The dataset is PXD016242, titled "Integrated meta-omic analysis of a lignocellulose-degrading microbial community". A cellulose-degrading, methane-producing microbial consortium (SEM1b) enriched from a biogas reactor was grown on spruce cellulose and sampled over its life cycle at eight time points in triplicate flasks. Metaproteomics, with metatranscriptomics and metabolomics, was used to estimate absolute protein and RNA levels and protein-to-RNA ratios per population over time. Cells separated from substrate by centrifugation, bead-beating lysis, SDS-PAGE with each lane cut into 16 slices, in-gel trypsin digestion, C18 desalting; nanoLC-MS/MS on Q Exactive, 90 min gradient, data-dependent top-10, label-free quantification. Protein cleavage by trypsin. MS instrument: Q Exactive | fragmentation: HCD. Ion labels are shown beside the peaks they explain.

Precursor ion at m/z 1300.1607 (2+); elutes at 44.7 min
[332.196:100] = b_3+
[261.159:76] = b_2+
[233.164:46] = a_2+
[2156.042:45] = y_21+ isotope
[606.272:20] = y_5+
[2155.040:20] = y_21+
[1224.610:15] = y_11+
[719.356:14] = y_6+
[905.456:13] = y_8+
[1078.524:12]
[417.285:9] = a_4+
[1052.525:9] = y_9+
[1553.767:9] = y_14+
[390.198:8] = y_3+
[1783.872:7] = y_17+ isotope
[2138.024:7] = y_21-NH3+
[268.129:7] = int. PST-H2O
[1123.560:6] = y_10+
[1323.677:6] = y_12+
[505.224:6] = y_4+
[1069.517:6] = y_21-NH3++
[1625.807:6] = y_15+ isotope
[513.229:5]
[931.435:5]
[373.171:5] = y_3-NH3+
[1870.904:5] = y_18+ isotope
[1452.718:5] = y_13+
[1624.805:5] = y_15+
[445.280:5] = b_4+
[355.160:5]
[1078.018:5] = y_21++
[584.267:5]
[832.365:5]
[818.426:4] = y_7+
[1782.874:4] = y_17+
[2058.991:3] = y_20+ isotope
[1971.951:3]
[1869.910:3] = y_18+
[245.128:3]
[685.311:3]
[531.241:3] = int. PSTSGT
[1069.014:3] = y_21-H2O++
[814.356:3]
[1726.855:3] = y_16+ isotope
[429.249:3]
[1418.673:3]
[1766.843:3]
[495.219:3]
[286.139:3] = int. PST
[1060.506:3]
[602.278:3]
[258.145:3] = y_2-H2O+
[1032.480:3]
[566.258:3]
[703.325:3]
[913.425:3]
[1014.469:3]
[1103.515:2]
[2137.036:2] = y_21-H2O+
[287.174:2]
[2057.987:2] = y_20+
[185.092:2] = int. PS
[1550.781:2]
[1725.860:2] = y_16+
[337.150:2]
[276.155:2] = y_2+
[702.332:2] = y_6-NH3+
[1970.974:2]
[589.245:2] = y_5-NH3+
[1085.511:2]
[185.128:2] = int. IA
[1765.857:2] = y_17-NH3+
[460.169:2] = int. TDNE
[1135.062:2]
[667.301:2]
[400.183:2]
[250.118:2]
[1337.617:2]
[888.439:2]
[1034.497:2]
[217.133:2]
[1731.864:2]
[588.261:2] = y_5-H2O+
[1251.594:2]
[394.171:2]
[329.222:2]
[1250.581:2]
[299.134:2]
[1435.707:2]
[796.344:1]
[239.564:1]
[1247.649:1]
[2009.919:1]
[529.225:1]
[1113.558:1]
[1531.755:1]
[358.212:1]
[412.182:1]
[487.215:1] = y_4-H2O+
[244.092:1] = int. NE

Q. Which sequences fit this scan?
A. FIAIPSTSGTATEVTAFSVITDNEK - confident

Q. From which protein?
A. Alcohol dehydrogenase, class IV (SAMN05660923_02423, A0A1H3C944, Tepidimicrobium xylanilyticum), residues 130 to 154.

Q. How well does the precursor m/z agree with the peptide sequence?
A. Since the calculated m/z is 1300.1605, the error works out to +0.1 ppm.